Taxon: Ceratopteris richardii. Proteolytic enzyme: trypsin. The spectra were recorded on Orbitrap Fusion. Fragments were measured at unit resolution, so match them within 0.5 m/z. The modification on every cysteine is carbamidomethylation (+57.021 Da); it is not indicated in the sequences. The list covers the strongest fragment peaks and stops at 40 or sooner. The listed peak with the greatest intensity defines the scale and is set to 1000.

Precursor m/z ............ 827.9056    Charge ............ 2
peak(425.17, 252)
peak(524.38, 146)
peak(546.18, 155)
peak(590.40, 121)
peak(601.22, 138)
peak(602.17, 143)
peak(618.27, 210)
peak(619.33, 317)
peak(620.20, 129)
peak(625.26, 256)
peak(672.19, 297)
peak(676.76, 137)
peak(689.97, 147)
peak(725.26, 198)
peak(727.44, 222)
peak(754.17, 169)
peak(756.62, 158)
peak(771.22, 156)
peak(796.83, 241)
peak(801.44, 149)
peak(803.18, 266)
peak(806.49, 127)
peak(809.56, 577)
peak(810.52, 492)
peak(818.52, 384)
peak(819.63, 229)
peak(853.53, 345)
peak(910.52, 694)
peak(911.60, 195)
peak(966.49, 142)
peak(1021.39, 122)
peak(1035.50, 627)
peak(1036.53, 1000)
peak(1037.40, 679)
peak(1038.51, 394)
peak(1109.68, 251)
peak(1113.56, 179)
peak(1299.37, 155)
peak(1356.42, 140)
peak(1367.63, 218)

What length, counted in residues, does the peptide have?
Residue count: 15.

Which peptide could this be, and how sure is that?
* (+42.01)-ASSEEAQGEVTVHIR (99%)

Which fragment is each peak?
ion	m/z
y3	425.17
y4	524.38
y5	625.26
y7	853.53
y8	910.52
y9	1038.51
y10	1109.68
b5	546.18
b11-H2O	1113.56
y12 or b13	1367.63
parent-H2O^2+	818.52
y8 M+1	911.60

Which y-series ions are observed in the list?
y3, y4, y5, y7, y8, y9 and y10.